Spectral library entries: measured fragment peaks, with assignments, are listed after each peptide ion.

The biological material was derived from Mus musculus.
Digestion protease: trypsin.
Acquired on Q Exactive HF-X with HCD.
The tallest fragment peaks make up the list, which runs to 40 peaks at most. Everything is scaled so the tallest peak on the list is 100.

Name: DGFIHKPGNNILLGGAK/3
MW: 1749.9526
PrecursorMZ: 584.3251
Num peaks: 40
121.085 10
129.102 100 y1-H2O+
130.087 14 y1-NH3+
136.076 23
147.113 20 y1+
175.119 26
215.139 12
225.098 10
235.106 12
242.150 11
251.150 11
266.161 19
320.124 21 b3+
329.146 6
332.193 16 y4+
343.161 9
348.190 5
428.212 6
442.227 8
445.277 20 y5+
463.231 10
485.284 15
498.763 7
558.361 33 y6+
591.354 12 y12++
624.355 5
659.883 9 y13++
671.450 6 y7+
674.376 10
692.366 6
711.351 6
757.366 5
776.405 8
807.361 6
811.445 8
835.389 5
841.422 6
869.510 28
925.449 6
1053.606 33 y11+
Estimated probability: 99%

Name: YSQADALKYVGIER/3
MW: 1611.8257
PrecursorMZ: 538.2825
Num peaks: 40
120.081 35
129.102 35
136.076 100 imm Y
157.133 18
175.119 32 y1+
199.180 12
200.103 6 internal-QA
214.974 5
216.098 10 internal-SQ
223.107 16 a2+
246.156 23
251.103 6 b2+
301.060 4
313.189 5
369.139 3
371.227 5
417.034 3
465.723 4
474.266 14 y4+
485.282 4
521.783 4
573.338 10 y5+
591.314 6
608.291 14
627.383 7
658.348 8
662.347 12
664.834 8
725.386 13 y13++
736.397 20 y6+
741.870 6
793.385 10
831.361 14
832.351 4
850.428 9
864.492 12 y7+
930.445 4
963.511 3
977.580 4 y8+
1163.629 3 y10+
Estimated probability: 99%